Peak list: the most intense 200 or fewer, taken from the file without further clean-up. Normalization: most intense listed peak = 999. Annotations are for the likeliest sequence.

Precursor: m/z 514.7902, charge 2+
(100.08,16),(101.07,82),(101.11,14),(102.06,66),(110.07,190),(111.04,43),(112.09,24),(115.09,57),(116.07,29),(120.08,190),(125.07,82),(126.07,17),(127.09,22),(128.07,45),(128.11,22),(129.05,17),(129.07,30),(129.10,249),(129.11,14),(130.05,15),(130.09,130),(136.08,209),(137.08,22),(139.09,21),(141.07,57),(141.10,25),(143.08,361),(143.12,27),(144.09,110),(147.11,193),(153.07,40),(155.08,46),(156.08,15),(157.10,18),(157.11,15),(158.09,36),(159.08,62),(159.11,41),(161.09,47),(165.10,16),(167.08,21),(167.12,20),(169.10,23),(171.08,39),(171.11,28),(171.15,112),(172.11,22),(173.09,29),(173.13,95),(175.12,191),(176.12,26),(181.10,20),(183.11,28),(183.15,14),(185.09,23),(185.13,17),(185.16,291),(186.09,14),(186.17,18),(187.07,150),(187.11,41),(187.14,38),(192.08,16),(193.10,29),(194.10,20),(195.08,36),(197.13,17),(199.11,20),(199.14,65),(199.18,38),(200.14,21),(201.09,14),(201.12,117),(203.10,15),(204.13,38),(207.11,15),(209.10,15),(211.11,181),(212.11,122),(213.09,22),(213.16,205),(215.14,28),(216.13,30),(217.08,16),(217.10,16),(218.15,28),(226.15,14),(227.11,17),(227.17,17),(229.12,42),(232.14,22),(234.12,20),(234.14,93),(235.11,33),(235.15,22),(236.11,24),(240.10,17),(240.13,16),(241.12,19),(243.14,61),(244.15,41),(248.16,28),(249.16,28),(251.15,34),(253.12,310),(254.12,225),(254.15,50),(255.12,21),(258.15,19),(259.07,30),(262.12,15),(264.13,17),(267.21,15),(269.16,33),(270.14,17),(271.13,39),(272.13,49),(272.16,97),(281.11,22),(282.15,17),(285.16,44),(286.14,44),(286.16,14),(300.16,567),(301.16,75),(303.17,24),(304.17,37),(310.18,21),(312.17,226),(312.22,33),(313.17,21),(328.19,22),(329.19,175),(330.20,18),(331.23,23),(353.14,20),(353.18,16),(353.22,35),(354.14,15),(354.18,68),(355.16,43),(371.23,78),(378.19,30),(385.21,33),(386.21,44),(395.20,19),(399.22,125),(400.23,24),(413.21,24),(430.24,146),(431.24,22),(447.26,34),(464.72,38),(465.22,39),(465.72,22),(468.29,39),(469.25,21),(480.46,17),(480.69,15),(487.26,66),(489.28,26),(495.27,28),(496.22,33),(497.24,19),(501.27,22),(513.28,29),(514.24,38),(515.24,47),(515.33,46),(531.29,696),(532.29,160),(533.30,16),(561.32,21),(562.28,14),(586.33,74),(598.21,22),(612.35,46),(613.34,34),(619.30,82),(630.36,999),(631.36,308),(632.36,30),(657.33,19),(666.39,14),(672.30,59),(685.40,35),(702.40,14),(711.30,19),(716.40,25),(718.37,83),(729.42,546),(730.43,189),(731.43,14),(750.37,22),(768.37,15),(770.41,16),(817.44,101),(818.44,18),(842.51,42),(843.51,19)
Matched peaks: 175.12 is y(1) +R | 232.14 is y(2) +G | 329.19 is y(3) +P | 430.24 is y(4) +T | 531.29 is y(5) +T | 630.36 is y(6) +V | 729.42 is y(7) +V | 842.51 is y(8) +I | 187.07 is b(2) +AD | 300.16 is b(3) +I | 399.22 is b(4) +V | 157.11 is y(1)-H2O | 158.09 is y(1)-NH3 | 312.17 is y(3)-NH3 | 413.21 is y(4)-NH3 | 612.35 is y(6)-H2O | 282.15 is b(3)-H2O | 159.08 is a(2) | 272.16 is a(3) | 371.23 is a(4) | 127.09 is internal PG-CO | 155.08 is internal PG | 171.11 is internal TP-CO | 171.15 is internal VV-CO | 173.13 is internal VT-CO | 181.10 is internal TP-H2O | 183.11 is internal VT-H2O | 185.09 is internal TT-H2O | 185.16 is internal IV-CO | 199.11 is internal TP | 199.14 is internal VV | 201.12 is internal VT | 203.10 is internal TT | 213.16 is internal IV | 229.12 is internal DI | 328.19 is internal DIV | 112.09 is imm. R-NH3 | 129.11 is imm. R | 176.12 is y(1) 13C | 186.17 is internal IV-CO 13C | 301.16 is b(3) 13C | 313.17 is y(3)-NH3 13C | 330.20 is y(3) 13C | 400.23 is b(4) 13C | 431.24 is y(4) 13C | 532.29 is y(5) 13C | 533.30 is y(5) 13C2 | 631.36 is y(6) 13C | 632.36 is y(6) 13C2 | 730.43 is y(7) 13C | 731.43 is y(7) 13C2
Putative peptide: ADIVVTTPGR
Posterior probability: 99%
Mods: none
Monoisotopic mass: 1027.5662 Da
Explained intensity: 49%
Bond coverage: 8 of 9
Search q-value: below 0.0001
From protein: Probable ATP-dependent RNA helicase Dbp73D (Dbp73D, P26802)
Taxon: Drosophila melanogaster
Observed mass: 1027.566 Da

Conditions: Organism of origin: Drosophila melanogaster. Proteolysis: trypsin. The peptide ions were fragmented by HCD; the mass spectrometer was Q Exactive.